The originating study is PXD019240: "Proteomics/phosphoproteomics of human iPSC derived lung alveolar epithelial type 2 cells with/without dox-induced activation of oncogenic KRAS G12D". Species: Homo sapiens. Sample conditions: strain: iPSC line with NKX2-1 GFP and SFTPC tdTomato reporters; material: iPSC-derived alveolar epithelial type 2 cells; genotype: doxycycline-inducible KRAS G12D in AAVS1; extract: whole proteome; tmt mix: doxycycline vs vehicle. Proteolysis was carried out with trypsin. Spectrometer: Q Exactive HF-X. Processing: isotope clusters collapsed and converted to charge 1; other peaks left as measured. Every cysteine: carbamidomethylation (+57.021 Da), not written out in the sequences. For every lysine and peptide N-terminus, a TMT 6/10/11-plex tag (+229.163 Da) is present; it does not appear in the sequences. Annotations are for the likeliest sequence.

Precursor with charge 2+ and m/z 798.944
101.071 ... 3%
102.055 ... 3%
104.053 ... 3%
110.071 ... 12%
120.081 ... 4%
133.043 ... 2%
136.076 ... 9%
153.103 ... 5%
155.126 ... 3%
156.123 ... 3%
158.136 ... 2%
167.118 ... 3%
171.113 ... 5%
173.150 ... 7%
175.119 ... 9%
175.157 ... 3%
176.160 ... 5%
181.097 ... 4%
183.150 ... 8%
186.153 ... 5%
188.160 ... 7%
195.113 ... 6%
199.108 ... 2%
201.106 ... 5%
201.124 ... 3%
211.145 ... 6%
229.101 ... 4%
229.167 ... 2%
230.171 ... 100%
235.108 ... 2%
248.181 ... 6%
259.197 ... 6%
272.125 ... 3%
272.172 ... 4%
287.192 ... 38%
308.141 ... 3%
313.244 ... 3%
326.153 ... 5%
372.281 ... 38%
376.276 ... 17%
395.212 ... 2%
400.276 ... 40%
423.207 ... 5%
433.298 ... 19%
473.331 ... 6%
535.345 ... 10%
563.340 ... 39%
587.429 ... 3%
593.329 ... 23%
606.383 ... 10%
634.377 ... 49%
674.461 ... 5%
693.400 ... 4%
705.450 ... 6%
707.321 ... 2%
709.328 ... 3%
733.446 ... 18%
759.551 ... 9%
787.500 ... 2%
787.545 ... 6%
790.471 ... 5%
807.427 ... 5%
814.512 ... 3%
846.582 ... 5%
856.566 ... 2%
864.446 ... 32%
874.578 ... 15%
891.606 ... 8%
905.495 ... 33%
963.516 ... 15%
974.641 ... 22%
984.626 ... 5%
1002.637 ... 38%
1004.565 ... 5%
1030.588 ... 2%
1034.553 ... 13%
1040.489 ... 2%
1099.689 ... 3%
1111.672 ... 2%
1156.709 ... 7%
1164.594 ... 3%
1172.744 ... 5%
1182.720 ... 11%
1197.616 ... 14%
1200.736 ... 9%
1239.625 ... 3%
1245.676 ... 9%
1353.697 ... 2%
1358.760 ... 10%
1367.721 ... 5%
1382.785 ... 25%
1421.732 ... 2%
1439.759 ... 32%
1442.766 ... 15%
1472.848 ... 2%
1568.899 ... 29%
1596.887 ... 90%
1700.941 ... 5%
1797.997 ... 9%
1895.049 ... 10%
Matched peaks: 376.276 (y1); 433.298 (y2); 593.329 (y3); 807.427 (y5); 864.446 (y6); 963.516 (y7); 1034.553 (y8); 1197.616 (y9); 287.192 (b1); 400.276 (b2); 563.340 (b3); 634.377 (b4); 733.446 (b5); 790.471 (b6); 905.495 (b7); 1004.565 (b8); 1164.594 (b9); 395.212 (y5-H2O^2); 259.197 (a1); 372.281 (a2); 535.345 (a3); 606.383 (a4); 705.450 (a5); 1596.887 (precursor); 272.125 (internal VGD); 133.043 (Imm-C(cam)); 136.076 (Imm-Y); 230.171 (intact tag)
ID: GIYAVGDVCGK, near certain, 99%
PTMs: only the fixed ones
Chemical formula: C65[13C]8H119N15[15N]2O20S
Monoisotopic mass: 1595.8747 Da
Share of listed intensity explained: 57%
Bond coverage: 10 of 10
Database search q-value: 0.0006
Source protein: Glutathione reductase, mitochondrial (GSR, P00390)
Organism: Homo sapiens